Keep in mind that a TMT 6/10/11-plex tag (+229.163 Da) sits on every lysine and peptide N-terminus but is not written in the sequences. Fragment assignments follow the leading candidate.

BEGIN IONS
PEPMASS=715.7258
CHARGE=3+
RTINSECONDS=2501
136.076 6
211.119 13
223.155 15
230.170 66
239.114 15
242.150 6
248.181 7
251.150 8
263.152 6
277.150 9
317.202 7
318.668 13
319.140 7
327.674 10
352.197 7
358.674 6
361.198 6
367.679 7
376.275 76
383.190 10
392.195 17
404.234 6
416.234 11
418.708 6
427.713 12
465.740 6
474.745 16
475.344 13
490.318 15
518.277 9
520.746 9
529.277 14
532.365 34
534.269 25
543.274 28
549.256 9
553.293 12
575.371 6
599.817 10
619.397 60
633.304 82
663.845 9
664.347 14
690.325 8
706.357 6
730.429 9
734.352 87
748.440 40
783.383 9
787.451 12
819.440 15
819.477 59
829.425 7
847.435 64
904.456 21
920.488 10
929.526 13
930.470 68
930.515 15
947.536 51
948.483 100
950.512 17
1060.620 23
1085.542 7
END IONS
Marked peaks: {"376.28": "y1", "475.34": "y2", "532.37": "y3", "619.40": "y4", "748.44": "y5", "819.48": "y6", "947.54": "y7", "1060.62": "y8", "317.20": "b1", "404.23": "b2", "518.28": "b3", "633.30": "b4", "734.35": "b5", "847.44": "b6", "948.48": "b7", "1085.54": "b8", "543.27": "b8++", "599.82": "b9++", "663.85": "b10++", "730.43": "y5-H2O", "929.53": "y7-H2O", "930.52": "y7-NH3", "829.43": "b6-H2O", "930.47": "b7-H2O", "534.27": "b8-H2O++", "706.36": "a5", "819.44": "a6", "920.49": "a7", "211.12": "int(TH-CO)", "223.16": "int(HI-CO)", "239.11": "int(TH)", "242.15": "int(IQ)", "251.15": "int(HI)", "352.20": "int(ITH)", "230.17": "whole tag", "664.35": "b10++ isotope"}
Proposed peptides:
1) SSNDTITHIQAESGVK 99%
Modified residues: only the fixed ones
Precursor mass error: +3.6 ppm
Share of listed intensity explained: 79%
Cleavages seen: 15 of 15
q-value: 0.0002
Protein's organism: Drosophila melanogaster
Measured neutral mass: 2144.156 Da
Order taken from the database: none

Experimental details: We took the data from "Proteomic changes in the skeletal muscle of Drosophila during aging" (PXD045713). Organism(s): Drosophila melanogaster. Sample details: run type: fraction series; strain: w1118; material: thorax (skeletal muscle), male; mixed conditions: age 1 week and 8 weeks; fraction: 9. Proteins were proteolysed with trypsin. Data were collected with HCD fragmentation on Orbitrap Fusion.